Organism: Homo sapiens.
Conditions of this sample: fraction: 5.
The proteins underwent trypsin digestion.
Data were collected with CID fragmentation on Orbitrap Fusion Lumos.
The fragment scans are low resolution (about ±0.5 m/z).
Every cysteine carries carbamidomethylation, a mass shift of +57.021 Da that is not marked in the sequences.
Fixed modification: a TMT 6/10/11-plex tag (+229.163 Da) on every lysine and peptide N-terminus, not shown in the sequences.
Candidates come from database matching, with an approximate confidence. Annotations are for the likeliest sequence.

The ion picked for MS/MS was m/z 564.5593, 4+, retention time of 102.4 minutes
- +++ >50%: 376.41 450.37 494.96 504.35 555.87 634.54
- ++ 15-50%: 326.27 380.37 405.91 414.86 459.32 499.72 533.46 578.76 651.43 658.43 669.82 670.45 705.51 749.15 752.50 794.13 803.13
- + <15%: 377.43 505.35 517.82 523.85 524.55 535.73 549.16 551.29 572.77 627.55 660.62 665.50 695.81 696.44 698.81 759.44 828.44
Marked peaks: 376.41 is y1 +K, 504.35 is y2 +Q, 651.43 is y3 +F, 326.27 is y3²⁺, 752.50 is y4 +T, 533.46 is y7²⁺ +EAI, 634.54 is y9²⁺ +DS, 669.82 is y10²⁺ +A, 705.51 is y11²⁺ +A, 749.15 is y12²⁺ +S, 658.43 is b4, 759.44 is b5 +T, 494.96 is b8²⁺ +SAA, 660.62 is b11²⁺ +DSE, 695.81 is b12²⁺ +A, 803.13 is b14²⁺ +IT, 828.44 is b6-H2O, 794.13 is b14-H2O²⁺, 377.43 is y1 M+1, 505.35 is y2 M+1
Rank 1: SIDITSAADSEAITFQK
ID confidence: 99%
Modifications: only the fixed ones
Chemical formula: C93[13C]8H165N21[15N]2O34
Theoretical neutral mass: 2254.2098 Da
Precursor error: -0.8 ppm
Share of listed intensity explained: 54%
From protein: Calpain-2 catalytic subunit (CAPN2, P17655)
Neutral mass: 2254.208 Da
Cleavage: one end was not made by the enzyme
Order taken from the database: S1-I4, D9-S10